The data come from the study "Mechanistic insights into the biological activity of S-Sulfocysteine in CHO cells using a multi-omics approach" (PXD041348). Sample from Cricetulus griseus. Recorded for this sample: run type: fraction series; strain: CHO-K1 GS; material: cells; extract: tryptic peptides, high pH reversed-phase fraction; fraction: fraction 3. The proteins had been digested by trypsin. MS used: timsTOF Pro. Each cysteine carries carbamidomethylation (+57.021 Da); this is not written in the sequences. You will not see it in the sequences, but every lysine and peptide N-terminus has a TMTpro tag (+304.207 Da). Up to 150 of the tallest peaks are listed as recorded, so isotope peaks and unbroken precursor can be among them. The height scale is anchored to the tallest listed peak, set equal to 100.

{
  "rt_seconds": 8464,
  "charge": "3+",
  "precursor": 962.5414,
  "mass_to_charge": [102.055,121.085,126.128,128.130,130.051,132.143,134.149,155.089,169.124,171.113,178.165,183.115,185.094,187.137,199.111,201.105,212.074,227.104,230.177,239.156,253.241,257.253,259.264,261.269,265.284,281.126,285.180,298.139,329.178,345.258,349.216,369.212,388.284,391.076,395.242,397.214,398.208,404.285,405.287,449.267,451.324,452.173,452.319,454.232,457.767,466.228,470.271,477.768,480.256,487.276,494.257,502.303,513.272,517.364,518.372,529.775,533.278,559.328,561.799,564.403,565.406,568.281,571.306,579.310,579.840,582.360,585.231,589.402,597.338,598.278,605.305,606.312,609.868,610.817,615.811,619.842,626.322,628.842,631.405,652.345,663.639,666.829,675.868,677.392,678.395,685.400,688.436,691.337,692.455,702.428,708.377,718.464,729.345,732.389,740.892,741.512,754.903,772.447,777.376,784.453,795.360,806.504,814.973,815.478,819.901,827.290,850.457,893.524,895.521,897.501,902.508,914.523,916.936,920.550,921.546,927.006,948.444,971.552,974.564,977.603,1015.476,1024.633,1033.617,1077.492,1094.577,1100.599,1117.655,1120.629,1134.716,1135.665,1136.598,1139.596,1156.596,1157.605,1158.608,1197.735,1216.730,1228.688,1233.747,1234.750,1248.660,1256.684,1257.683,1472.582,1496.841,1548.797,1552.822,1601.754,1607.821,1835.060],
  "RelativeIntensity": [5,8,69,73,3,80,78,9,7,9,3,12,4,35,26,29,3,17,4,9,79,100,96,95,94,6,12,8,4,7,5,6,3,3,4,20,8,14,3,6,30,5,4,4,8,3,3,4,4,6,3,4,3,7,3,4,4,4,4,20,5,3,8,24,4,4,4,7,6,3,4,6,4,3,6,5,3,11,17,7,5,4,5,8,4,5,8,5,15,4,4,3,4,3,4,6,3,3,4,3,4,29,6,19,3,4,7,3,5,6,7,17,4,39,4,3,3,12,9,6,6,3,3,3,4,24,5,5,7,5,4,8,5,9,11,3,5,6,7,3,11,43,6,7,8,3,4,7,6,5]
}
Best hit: VLNGPEGEGVPEAVVTLNNQIK
Assignment confidence: 99%
Mods: only the fixed ones
Elemental formula: C115[13C]14H215N29[15N]4O40
Calculated monoisotopic mass: 2884.6155 Da
Share of listed intensity explained: 39%
Backbone bonds with an ion: 17 of 21
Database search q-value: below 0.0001
Peak identities:
immonium E	102.055
reporter ion	126.128
reporter ion	128.130
reporter ion	132.143
reporter ion	134.149
int(PEA)	298.139
y4-NH3++	395.242
b1	404.285
b1 iso1	405.287
y1	451.324
b2	517.364
b2 iso1	518.372
y7-NH3++	559.328
y2	564.403
y2 iso1	565.406
b3	631.405
b4	688.436
y3	692.455
y10++	702.428
y4	806.504
y12++	815.478
y14++	893.524
b6-NH3	897.501
b6	914.523
y5	920.550
y5 iso1	921.546
b7	971.552
y6	1033.617
b8	1100.599
y7-NH3	1117.655
b9-H2O	1139.596
b9	1157.605
b9 iso1	1158.608
y8-NH3	1216.730
a10	1228.688
y8	1233.747
y8 iso1	1234.750
b10	1256.684
b10 iso1	1257.683